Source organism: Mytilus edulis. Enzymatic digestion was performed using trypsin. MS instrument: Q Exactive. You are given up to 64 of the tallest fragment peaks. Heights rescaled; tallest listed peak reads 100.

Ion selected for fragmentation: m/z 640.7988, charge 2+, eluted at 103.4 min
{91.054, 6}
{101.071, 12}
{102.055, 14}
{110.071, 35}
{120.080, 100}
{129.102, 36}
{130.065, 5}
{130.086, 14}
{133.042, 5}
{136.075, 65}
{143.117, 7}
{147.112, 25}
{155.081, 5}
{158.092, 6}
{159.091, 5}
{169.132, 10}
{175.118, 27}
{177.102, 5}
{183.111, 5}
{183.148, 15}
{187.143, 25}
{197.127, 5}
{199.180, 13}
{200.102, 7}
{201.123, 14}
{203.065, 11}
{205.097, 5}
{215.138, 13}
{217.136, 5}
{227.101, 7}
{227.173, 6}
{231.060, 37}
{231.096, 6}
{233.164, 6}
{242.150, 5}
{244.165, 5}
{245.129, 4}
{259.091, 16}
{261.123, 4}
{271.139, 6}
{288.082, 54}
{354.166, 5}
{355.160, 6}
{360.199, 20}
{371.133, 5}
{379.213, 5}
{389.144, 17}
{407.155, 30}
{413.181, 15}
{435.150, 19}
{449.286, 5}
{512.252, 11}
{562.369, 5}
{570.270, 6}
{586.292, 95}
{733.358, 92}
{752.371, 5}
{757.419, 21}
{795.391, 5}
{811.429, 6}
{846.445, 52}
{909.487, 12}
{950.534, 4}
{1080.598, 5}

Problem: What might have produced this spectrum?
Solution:
* DDGFIFPEGAGR (confidence 99%)

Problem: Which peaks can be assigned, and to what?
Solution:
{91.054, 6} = none
{101.071, 12} = none
{102.055, 14} = immonium E
{110.071, 35} = none
{120.080, 100} = immonium F
{129.102, 36} = none
{130.065, 5} = none
{130.086, 14} = none
{133.042, 5} = none
{136.075, 65} = none
{143.117, 7} = none
{147.112, 25} = none
{155.081, 5} = none
{158.092, 6} = y1-NH3
{159.091, 5} = none
{169.132, 10} = none
{175.118, 27} = y1
{177.102, 5} = internal-GF-CO
{183.111, 5} = none
{183.148, 15} = none
{187.143, 25} = none
{197.127, 5} = none
{199.180, 13} = none
{200.102, 7} = none
{201.123, 14} = none
{203.065, 11} = a2
{205.097, 5} = internal-GF
{215.138, 13} = none
{217.136, 5} = none
{227.101, 7} = internal-PE
{227.173, 6} = none
{231.060, 37} = b2
{231.096, 6} = none
{233.164, 6} = none
{242.150, 5} = none
{244.165, 5} = none
{245.129, 4} = internal-FP
{259.091, 16} = none
{261.123, 4} = none
{271.139, 6} = none
{288.082, 54} = b3
{354.166, 5} = none
{355.160, 6} = internal-PEGA
{360.199, 20} = y4
{371.133, 5} = none
{379.213, 5} = none
{389.144, 17} = none
{407.155, 30} = a4
{413.181, 15} = none
{435.150, 19} = b4
{449.286, 5} = none
{512.252, 11} = none
{562.369, 5} = none
{570.270, 6} = none
{586.292, 95} = y6
{733.358, 92} = y7
{752.371, 5} = none
{757.419, 21} = none
{795.391, 5} = none
{811.429, 6} = none
{846.445, 52} = y8
{909.487, 12} = none
{950.534, 4} = none
{1080.598, 5} = none

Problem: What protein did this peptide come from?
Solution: TIM23 (MEDL_54988, A0A8S3UGZ5), residues 49 to 60.